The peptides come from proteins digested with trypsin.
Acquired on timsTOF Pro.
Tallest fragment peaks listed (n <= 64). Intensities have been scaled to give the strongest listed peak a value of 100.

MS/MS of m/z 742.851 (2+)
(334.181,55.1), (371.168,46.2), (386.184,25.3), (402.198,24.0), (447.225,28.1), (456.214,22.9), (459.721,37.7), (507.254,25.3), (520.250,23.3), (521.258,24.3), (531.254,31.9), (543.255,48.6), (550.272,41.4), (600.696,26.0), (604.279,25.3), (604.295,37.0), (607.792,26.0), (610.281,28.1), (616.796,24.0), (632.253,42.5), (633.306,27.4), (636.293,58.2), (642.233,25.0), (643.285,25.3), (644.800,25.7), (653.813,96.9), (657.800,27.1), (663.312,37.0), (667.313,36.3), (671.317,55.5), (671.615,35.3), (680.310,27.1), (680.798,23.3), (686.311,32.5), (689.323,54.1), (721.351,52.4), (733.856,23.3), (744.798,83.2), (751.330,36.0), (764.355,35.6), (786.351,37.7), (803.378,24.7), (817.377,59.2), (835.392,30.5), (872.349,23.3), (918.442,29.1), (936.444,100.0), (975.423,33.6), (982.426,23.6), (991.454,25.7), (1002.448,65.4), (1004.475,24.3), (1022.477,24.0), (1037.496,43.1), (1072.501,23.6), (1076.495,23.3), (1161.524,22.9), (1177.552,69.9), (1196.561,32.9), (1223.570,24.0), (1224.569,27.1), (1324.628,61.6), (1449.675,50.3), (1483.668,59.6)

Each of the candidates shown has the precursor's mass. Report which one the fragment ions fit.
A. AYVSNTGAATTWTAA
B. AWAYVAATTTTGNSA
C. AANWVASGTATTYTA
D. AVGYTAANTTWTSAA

A, that is, AYVSNTGAATTWTAA. Per candidate, the matched b and y ions number 9 for A, 0 for B, 0 for C and 2 for D.

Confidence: 0.99
Matched peaks:
| m/z | ion |
|---|---|
| 334.181 | b3 |
| 402.198 | internal-VSNT |
| 531.254 | y5-H2O |
| 636.293 | b6 |
| 721.351 | y7 |
| 733.856 | precursor-H2O++ |
| 764.355 | b8 |
| 817.377 | b9-H2O |
| 835.392 | b9 |
| 918.442 | b10-H2O |
| 936.444 | b10 |
| 1037.496 | b11 |
| 1223.570 | b12 |
| 1224.569 | b12 isotope |
| 1324.628 | b13 |